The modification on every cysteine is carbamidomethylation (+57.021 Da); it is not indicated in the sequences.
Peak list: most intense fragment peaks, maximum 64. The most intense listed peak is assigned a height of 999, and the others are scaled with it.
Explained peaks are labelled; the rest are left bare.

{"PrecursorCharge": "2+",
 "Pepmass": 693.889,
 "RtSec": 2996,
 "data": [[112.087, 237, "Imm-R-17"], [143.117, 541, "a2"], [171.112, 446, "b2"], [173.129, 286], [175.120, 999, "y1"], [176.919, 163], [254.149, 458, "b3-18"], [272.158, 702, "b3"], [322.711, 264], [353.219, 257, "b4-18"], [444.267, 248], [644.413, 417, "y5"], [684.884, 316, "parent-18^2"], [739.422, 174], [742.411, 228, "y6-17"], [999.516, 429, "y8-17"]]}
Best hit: GLTVEQDTVLRR (highly likely)
Modified residues: none | Calculated monoisotopic mass: 1385.7627 Da | Explained intensity: 82% | Residues whose order the peaks leave open: G1-L2, V4-D7, T8-R11

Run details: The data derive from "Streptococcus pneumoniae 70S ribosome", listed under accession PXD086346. The sample was prepared from Streptococcus pneumoniae TIGR4. The sample: strain: TIGR4; material: purified 70S ribosome; genotype: wild type; extract: in-gel trypsin digest, three gel slices. The peptides result from digestion with trypsin. Note that the instrument was Q Exactive HF.